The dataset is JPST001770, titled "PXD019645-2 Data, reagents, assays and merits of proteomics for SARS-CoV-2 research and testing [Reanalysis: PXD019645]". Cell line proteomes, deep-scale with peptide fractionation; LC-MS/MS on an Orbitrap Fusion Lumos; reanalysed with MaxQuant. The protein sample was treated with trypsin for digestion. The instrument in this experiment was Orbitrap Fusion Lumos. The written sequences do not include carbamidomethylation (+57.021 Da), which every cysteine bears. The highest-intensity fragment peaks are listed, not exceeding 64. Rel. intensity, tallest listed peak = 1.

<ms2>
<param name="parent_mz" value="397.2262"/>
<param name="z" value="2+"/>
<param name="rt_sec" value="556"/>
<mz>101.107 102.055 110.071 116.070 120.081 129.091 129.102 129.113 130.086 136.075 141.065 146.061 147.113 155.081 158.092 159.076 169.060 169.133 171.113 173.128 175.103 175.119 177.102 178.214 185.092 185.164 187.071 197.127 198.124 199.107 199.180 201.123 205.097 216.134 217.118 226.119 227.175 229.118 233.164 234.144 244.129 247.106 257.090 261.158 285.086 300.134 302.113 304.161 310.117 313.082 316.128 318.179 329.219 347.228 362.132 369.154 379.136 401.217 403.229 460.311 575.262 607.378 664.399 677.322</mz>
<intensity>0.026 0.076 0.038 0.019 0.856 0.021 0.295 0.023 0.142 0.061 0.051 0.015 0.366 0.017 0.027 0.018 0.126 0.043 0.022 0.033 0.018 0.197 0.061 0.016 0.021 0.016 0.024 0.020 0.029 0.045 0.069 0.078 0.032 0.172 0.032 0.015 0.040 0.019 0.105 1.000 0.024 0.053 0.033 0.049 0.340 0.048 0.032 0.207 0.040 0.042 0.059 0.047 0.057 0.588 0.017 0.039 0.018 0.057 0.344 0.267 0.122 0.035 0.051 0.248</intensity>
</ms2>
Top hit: EGFLLSK
P(correct): 99%
PTMs: none
Molecular formula: C37H60N8O11
Error: -0.4 ppm
Backbone bonds with an ion: 6 of 6
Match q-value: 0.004
Precursor neutral mass: 792.438 Da
Fragment matches:
- 101.107: immonium K
- 102.055: a1
- 120.081: immonium F
- 129.102: y1-H2O
- 130.086: y1-NH3
- 147.113: y1
- 159.076: a2
- 169.060: b2-H2O
- 173.128: int. LS-CO
- 177.102: int. GF-CO
- 187.071: b2
- 199.180: int. LL-CO
- 201.123: int. LS
- 205.097: int. GF
- 216.134: y2-H2O
- 217.118: y2-NH3
- 227.175: int. LL
- 233.164: int. FL-CO
- 234.144: y2
- 261.158: int. FL
- 316.128: b3-H2O
- 318.179: int. GFL
- 329.219: y3-H2O
- 347.228: y3
- 460.311: y4
- 607.378: y5
- 664.399: y6